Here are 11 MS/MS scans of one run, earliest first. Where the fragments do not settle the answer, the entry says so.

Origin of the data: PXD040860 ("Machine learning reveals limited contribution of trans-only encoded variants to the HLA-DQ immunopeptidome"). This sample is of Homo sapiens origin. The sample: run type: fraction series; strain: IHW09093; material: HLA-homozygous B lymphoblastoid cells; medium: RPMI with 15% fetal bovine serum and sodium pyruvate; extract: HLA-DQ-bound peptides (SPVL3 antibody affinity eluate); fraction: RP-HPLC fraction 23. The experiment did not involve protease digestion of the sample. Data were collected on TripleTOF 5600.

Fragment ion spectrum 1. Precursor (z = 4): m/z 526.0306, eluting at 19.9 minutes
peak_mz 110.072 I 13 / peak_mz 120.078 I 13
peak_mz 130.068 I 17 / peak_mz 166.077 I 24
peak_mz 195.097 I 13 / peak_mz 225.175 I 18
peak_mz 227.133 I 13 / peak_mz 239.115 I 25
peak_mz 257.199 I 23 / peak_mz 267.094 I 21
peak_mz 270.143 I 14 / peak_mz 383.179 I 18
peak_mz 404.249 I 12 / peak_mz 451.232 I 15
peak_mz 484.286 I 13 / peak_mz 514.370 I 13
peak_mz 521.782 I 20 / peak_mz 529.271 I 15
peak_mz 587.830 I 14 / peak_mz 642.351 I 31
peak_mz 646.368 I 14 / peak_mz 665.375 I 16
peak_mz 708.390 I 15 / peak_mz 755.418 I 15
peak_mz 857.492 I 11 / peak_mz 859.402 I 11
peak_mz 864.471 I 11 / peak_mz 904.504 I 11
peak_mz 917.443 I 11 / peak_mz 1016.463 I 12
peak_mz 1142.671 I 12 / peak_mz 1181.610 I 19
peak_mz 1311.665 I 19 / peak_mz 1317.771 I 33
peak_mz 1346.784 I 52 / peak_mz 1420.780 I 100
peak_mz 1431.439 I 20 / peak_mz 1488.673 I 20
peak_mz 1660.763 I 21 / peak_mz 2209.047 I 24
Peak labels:
- imm(H), 110.072
- b2, 239.115
- y4, 514.370
- y9-NH3, 1142.671
- y11, 1317.771
- y12, 1420.780
- b13, 1488.673
Peptide call: THEANKCASFRENVLRIL, probability 90%
Explained intensity: 27%
Bonds covered: 5 of 17
Protein: Serotransferrin (TF, Q29443)
Taxon: Bos taurus
Measured neutral mass: 2100.093 Da

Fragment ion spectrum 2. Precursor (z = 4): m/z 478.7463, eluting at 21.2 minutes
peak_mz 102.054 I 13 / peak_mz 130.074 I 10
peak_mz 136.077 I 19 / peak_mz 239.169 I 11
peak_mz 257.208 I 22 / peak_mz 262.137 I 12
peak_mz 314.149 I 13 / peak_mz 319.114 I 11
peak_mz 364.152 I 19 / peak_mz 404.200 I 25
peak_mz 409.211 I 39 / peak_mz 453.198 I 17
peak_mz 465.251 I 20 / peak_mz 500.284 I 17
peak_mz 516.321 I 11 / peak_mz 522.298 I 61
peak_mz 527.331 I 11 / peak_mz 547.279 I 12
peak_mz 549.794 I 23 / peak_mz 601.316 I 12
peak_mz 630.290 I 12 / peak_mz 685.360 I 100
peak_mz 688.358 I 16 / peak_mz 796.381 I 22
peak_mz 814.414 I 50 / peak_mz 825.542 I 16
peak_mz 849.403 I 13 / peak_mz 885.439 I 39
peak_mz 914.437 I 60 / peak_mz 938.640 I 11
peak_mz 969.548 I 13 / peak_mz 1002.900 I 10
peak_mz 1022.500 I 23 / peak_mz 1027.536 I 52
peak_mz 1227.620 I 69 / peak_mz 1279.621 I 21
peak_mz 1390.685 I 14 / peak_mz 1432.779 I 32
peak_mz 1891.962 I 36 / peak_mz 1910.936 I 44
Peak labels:
- imm(E), 102.054
- imm(Y), 136.077
- a2, 257.208
- y2, 262.137
- internal AEY, 364.152
- y3, 409.211
- y4, 522.298
- b11++, 549.794
- y5, 685.360
- y6-H2O, 796.381
- y6, 814.414
- y7, 885.439
- b10, 1027.536
- b12, 1227.620
- b13, 1390.685
Peptide call: RKMGAPESGLAEYLFDK, probability 90%
Explained intensity: 54%
Bonds covered: 6 of 16
Protein: Ferritin heavy chain (FTH1, P02794)
Taxon: Homo sapiens
Measured neutral mass: 1910.956 Da

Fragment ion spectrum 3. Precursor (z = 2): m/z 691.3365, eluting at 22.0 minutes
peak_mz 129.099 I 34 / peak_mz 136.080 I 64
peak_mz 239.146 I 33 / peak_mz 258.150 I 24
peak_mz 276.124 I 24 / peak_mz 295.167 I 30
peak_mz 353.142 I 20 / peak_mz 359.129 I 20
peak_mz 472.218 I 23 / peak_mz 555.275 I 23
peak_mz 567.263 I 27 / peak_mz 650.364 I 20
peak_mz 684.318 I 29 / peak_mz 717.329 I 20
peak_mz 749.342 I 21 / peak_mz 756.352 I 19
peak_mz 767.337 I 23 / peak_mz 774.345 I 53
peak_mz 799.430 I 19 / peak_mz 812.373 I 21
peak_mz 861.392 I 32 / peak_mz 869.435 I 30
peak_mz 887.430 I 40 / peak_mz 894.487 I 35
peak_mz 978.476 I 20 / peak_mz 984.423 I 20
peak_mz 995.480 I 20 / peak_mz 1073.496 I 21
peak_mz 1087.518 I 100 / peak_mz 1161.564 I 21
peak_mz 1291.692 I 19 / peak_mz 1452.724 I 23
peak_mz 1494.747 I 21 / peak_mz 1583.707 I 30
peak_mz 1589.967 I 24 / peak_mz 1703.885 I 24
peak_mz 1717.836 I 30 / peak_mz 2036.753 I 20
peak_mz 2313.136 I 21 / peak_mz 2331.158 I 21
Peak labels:
- y2, 295.167
- internal PESGLA, 555.275
- b7, 717.329
- b8, 774.345
- b9-H2O, 869.435
- b9, 887.430
- y9, 978.476
- b11, 1087.518
Peptide call: KM(+15.99)GAPESGLAEYL, probability 90%
Explained intensity: 28%
Bonds covered: 5 of 12
Protein: Ferritin heavy chain (FTH1, P02794)
Taxon: Homo sapiens
Measured neutral mass: 1380.658 Da

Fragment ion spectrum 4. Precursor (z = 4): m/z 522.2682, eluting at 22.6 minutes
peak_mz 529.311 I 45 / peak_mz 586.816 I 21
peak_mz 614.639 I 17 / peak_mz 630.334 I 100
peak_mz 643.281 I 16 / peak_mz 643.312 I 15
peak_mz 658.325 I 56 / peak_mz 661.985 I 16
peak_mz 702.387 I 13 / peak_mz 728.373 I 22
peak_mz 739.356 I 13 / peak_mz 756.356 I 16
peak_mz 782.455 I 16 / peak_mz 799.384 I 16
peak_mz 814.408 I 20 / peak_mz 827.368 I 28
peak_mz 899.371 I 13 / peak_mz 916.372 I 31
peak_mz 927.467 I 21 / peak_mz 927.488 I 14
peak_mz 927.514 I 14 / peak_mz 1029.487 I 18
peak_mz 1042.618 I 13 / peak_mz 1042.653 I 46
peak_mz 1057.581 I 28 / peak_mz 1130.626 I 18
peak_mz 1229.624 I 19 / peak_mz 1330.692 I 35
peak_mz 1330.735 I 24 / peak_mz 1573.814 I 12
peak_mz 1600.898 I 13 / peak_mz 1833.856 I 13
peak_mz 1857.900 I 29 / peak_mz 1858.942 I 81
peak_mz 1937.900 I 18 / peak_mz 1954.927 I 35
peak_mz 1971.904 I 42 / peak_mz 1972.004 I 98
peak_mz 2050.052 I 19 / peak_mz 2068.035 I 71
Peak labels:
- y8++, 529.311
- y9++, 586.816
- y10++, 630.334
- y16+++, 658.325
- y5, 702.387
- b6, 756.356
- y6-NH3, 814.408
- y7-NH3, 927.488
- y8, 1057.581
- y11, 1330.692
- y15, 1858.942
- y16-H2O, 1954.927
Peptide call: LNERNEASDLLERLREE, probability 90%
Explained intensity: 40%
Bonds covered: 7 of 16
Protein: Low affinity immunoglobulin epsilon Fc receptor (FCER2, P06734)
Taxon: Homo sapiens
Measured neutral mass: 2085.044 Da

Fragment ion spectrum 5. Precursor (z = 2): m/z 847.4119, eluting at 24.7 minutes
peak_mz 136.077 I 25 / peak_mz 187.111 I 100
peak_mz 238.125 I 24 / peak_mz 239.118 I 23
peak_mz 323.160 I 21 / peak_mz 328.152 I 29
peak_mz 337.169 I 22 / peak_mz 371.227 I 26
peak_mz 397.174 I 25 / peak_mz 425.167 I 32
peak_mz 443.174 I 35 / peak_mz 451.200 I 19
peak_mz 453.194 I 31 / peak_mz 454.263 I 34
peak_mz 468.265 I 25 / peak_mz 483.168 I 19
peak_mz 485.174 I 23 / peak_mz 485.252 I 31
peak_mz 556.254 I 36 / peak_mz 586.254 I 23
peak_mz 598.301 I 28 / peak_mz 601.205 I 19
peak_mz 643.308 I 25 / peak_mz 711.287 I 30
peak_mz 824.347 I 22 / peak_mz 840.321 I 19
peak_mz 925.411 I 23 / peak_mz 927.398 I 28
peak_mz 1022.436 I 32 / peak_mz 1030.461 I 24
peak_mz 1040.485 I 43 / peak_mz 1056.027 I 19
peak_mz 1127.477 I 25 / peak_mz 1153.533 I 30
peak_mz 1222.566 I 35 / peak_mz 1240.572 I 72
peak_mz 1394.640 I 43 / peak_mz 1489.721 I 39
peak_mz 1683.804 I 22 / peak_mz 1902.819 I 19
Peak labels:
- y2, 187.111
- internal PET, 328.152
- y5, 454.263
- internal PEEEPE, 711.287
- b8, 925.411
- b9-H2O, 1022.436
- b10, 1153.533
- b11-H2O, 1222.566
- b11, 1240.572
- b13, 1394.640
- b14-H2O, 1489.721
Peptide call: LPEEEPETDLSPGLPA, probability 90%
Explained intensity: 39%
Bonds covered: 5 of 15
Protein: Lymphotoxin-beta (LTB, Q06643)
Taxon: Homo sapiens
Measured neutral mass: 1692.809 Da

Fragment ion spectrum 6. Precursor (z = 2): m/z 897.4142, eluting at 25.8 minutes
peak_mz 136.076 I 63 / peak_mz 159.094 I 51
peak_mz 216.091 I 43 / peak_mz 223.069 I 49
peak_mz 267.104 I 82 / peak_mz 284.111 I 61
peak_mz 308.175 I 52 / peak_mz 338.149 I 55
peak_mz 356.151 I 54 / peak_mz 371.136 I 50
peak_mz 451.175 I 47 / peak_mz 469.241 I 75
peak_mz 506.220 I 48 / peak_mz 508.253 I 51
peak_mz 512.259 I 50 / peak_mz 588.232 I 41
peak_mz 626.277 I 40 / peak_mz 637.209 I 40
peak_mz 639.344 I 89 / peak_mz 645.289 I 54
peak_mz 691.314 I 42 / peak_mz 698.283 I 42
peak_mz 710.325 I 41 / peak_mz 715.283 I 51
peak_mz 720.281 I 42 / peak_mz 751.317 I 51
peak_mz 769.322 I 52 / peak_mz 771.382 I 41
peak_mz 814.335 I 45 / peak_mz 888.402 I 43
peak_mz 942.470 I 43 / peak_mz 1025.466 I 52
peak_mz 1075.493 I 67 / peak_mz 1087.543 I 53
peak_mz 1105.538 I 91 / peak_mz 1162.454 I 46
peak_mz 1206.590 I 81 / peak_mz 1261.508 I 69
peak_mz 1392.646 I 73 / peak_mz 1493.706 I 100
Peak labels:
- imm(Y), 136.076
- imm(W), 159.094
- internal AHE, 338.149
- y4, 469.241
- b5, 588.232
- y6, 639.344
- prec-H2O++, 888.402
- y9, 942.470
- y10-H2O, 1087.543
- y10, 1105.538
- y11, 1206.590
- y13, 1392.646
- y14, 1493.706
Peptide call: WNTGETYTCVVAHEAL, probability 90%
Explained intensity: 39%
Bonds covered: 7 of 15
Protein: Immunoglobulin heavy constant mu (IGHM, P01871)
Taxon: Homo sapiens
Measured neutral mass: 1792.814 Da

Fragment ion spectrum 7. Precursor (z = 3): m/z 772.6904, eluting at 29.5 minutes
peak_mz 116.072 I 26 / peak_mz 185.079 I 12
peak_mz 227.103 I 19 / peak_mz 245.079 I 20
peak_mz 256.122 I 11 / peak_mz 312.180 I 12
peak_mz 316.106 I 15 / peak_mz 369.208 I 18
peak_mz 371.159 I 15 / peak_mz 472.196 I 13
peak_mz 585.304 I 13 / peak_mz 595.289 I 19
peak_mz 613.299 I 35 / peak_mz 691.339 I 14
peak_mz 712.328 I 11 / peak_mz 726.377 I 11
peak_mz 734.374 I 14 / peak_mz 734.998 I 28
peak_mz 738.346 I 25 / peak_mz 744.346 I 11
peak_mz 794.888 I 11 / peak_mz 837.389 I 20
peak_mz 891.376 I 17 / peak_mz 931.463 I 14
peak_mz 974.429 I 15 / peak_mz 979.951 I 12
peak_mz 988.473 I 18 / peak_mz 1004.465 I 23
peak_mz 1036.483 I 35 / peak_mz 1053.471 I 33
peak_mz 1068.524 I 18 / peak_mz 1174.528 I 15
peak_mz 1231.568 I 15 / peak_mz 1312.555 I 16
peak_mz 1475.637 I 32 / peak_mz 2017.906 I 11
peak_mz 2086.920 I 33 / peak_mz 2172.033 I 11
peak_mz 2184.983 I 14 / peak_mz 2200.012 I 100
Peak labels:
- y1, 116.072
- y2-H2O, 227.103
- b4, 369.208
- internal PSAD, 371.159
- b6, 613.299
- b7, 726.377
- y19+++, 734.998
- y16++, 974.429
- b9, 1004.465
- b18++, 1036.483
- y18++, 1053.471
- y19-H2O, 2184.983
Peptide call: LPSADEIYDCKVEHWGLDEP, probability 90%
Explained intensity: 34%
Bonds covered: 8 of 19
Protein: HLA class II histocompatibility antigen, DQ alpha 2 chain (HLA-DQA2, P01906)
Taxon: Homo sapiens
Measured neutral mass: 2315.049 Da

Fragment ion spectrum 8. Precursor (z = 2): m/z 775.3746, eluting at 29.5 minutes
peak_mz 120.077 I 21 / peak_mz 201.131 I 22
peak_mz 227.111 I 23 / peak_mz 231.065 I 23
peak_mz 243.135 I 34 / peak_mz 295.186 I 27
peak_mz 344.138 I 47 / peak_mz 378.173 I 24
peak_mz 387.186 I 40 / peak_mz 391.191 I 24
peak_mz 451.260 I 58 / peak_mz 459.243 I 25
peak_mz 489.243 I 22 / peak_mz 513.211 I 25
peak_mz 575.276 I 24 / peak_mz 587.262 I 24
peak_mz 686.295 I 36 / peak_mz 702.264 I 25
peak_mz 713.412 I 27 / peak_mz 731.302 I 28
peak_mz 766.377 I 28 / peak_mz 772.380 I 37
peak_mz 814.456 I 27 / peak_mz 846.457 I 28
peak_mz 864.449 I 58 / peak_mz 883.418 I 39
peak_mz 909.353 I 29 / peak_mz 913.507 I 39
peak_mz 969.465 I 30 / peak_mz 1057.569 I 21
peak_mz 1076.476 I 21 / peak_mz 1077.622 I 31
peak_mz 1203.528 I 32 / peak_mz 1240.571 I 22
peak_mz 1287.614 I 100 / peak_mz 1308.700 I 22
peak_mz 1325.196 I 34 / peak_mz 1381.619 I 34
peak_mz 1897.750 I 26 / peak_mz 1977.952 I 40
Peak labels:
- b2, 231.065
- y3, 378.173
- b6, 686.295
- prec-H2O++, 766.377
- y8-H2O, 846.457
- y8, 864.449
- b8-H2O, 883.418
- b12, 1287.614
Peptide call: DDLENVKSLGTDLM, probability 90%
Explained intensity: 26%
Bonds covered: 4 of 13
Protein: Integrin beta-1 (ITGB1, P05556)
Taxon: Homo sapiens
Measured neutral mass: 1548.735 Da

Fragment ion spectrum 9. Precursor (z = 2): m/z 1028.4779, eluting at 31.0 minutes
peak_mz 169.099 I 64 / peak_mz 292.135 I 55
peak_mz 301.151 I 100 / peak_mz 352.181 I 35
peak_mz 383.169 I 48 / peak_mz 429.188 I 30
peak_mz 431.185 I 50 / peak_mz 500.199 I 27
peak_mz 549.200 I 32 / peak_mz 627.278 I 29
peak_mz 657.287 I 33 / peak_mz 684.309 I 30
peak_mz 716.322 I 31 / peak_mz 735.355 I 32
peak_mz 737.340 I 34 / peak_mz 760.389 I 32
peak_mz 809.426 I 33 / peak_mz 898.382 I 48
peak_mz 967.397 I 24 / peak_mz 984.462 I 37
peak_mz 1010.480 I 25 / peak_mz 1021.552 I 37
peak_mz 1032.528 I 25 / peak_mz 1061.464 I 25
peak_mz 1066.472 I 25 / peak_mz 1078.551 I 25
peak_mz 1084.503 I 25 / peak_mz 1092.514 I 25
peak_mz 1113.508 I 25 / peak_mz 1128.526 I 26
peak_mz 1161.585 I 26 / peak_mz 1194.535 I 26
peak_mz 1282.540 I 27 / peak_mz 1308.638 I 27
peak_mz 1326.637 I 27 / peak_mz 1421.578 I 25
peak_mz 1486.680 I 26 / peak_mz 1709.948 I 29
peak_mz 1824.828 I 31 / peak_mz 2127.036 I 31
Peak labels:
- y3, 301.151
- b4, 431.185
- y13-NH3++, 684.309
- b9, 1092.514
- b11, 1326.637
Peptide call: SLDDLQPWHSFGADSVPAN, probability 60%
Measured neutral mass: 2054.941 Da

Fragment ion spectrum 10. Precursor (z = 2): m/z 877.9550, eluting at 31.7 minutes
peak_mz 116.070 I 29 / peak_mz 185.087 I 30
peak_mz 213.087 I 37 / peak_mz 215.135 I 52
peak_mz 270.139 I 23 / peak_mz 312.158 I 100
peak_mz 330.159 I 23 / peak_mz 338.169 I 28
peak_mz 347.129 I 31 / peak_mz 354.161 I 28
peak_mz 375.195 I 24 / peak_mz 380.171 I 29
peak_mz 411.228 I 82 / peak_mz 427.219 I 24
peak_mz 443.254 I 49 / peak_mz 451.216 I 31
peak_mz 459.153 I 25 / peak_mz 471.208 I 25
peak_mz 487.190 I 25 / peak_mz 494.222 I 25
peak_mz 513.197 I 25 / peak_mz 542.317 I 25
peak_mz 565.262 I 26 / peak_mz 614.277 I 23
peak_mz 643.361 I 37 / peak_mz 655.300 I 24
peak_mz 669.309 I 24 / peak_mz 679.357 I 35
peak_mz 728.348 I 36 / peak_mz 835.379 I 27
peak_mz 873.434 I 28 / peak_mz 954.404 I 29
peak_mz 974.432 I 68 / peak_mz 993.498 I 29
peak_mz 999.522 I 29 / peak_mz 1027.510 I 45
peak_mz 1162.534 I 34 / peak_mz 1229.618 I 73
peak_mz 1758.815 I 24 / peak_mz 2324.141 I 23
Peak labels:
- y1, 116.070
- b2, 215.135
- y4-H2O, 411.228
- b4, 443.254
- b5, 542.317
- b6, 643.361
- y9-H2O, 993.498
- b11, 1229.618
Peptide call: ITEVVTTEENIPDVVP, probability 90%
Explained intensity: 27%
Bonds covered: 6 of 15
Protein: Interferon gamma receptor 1 (IFNGR1, P15260)
Taxon: Homo sapiens
Measured neutral mass: 1753.895 Da

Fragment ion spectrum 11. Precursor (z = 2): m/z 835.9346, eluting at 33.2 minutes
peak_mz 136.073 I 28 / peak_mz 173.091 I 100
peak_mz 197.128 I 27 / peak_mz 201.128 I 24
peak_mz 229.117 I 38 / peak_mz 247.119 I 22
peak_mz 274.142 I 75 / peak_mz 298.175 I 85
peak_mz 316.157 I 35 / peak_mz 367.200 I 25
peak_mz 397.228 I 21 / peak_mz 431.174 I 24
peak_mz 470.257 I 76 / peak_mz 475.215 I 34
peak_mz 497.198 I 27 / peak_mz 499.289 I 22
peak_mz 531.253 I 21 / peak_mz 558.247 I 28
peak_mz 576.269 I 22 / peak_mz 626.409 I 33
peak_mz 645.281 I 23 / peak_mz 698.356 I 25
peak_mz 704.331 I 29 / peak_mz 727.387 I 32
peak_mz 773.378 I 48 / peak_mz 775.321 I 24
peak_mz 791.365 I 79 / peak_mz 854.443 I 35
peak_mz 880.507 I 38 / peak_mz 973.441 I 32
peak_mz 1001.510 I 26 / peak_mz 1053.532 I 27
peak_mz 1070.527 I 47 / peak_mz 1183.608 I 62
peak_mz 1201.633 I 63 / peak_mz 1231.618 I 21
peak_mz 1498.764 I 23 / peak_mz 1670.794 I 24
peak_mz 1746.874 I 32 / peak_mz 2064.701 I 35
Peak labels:
- y2, 173.091
- internal PV, 197.128
- b2, 229.117
- y3, 274.142
- internal SPL, 298.175
- y5, 470.257
- b4, 475.215
- b5, 576.269
- b6, 704.331
- b7, 791.365
- y9, 880.507
- b9, 1001.510
- b10-H2O, 1070.527
- b11-H2O, 1183.608
- b11, 1201.633
- b14, 1498.764
Peptide call: DIVM(+15.99)TQSPLSLPVTPG, probability 99%
Explained intensity: 55%
Bonds covered: 9 of 15
Protein: Immunoglobulin kappa variable 2D-28 (IGKV2D-28, P01615)
Taxon: Homo sapiens
Measured neutral mass: 1669.855 Da